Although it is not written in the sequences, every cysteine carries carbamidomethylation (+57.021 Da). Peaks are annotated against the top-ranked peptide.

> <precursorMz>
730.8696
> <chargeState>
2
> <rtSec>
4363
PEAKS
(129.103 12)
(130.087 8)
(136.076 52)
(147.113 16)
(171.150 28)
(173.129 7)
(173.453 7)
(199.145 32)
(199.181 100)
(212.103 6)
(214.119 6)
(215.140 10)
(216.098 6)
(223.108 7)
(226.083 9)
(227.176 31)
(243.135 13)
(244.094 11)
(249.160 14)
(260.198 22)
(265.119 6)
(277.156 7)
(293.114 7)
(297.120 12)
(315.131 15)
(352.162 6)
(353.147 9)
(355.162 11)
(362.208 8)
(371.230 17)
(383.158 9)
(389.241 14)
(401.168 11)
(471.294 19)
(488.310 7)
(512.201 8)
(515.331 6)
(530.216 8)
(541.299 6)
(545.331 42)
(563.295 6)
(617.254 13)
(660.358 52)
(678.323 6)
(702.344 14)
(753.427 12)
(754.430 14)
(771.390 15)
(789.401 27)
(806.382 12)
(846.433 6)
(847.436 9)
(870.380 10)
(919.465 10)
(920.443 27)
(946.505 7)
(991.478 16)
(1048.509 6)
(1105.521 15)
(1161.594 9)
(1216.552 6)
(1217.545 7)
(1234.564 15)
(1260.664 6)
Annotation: 199.181 a2, 660.358 y6, 545.331 y5, 227.176 b2, 789.401 y7, 920.443 y8, 260.198 y2, 371.230 y3-H2O, 147.113 y1, 991.478 y9, 315.131 internal ENA, 771.390 y7-H2O, 1105.521 y10, 1234.564 y11, 389.241 y3, 243.135 internal IE, 297.120 internal ENA-H2O, 129.103 y1-H2O, 401.168 internal EN(+0.98)GV, 244.094 internal EN, 215.140 internal IE-CO, 226.083 internal EN-H2O, 130.087 y1-NH3, 1217.545 y11-NH3, 488.310 y4, 1216.552 y11-H2O, 541.299 b5, 216.098 internal EN-CO
Best candidate: LIENAMEN(+0.98)GVELK
Assignment confidence: 99%
PTMs: deamidation on N8
Formula: C62H105N15O23S
Explained intensity: 57%
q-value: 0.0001
Measured neutral mass: 1459.725 Da
Order not fixed by the main ion series: none

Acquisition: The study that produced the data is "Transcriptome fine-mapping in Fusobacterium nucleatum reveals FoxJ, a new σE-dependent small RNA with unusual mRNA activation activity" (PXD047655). In terms of species, the sample is from Fusobacterium nucleatum subsp. nucleatum ATCC 23726. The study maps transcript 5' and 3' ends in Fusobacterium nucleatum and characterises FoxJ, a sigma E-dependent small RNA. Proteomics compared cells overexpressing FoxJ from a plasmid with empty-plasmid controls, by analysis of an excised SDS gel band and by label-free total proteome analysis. The sample: strain: ATCC 23726; material: cells; genome: NZ_CP028109.1. The digest was prepared with trypsin. Mass spectrometer Orbitrap Fusion, fragmentation HCD.